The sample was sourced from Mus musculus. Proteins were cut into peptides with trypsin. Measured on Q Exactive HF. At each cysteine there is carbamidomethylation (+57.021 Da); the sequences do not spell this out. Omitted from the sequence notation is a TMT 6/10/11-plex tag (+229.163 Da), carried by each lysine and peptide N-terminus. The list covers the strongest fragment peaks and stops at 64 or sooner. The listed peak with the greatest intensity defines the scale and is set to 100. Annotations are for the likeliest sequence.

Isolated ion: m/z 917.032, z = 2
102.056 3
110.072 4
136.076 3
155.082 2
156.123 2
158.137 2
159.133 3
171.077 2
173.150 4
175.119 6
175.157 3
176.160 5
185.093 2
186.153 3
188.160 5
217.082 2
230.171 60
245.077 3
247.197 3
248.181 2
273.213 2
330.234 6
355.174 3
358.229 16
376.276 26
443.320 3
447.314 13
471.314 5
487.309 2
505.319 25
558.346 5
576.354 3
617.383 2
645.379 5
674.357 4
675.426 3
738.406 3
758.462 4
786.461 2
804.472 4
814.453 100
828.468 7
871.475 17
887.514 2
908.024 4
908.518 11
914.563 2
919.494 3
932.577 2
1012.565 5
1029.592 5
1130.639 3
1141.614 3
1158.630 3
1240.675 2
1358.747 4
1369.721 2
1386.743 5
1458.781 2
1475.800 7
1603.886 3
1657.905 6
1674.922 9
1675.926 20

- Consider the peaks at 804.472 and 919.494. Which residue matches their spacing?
  Gap: 115.022 | Match: aspartate (D) | Residue mass: 115.027

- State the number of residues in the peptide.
  The peptide is 12 residues long.

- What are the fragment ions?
  376.276 y1
447.314 y2
576.354 y3
675.426 y4
804.472 y5
919.494 y6
358.229 b1
471.314 b2
558.346 b3
645.379 b4
758.462 b5
914.563 b6
1029.592 b7
1158.630 b8
1386.743 b10
786.461 y5-18
1012.565 b7-17
1141.614 b8-17
1240.675 b9-17
1369.721 b10-17
330.234 a1
443.320 a2
617.383 a4
1130.639 a8
1358.747 a10
908.024 precursor-18^2+
908.518 precursor-17^2+
102.056 Imm-E
230.171 whole tag

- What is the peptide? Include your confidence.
  QISSLRDEVEAK (prob. 0.99)

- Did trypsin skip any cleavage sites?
  Yes; the enzyme missed 1, after R6.